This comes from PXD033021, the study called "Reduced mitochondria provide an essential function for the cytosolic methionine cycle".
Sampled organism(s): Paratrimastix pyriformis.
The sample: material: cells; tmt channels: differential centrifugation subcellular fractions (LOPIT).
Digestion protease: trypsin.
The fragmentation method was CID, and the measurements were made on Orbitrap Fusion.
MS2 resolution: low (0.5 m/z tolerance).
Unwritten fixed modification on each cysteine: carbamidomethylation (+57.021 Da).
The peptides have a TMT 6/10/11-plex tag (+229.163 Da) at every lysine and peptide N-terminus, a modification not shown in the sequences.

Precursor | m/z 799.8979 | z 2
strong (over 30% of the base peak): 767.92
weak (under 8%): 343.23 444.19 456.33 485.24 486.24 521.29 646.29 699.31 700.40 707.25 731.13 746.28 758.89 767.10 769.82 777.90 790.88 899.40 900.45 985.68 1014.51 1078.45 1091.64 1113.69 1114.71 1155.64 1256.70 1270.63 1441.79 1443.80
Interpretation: VDAMM[Oxidation]VGEFAQR (prob. 85%); VDAM[Oxidation]MVGEFAQR (prob. 5%)
Same sequence; the site is what is uncertain.
PTMs: oxidation on M5; Precursor mass error: +1.1 ppm; Share of listed intensity explained: 10%; Protein's organism: Paratrimastix pyriformis
Assigned peaks under the best match:
521.29,y(4)
1155.64,y(10)
444.19,b(2)
646.29,b(4)
1078.45,b(8)
790.88,precursor-H2O++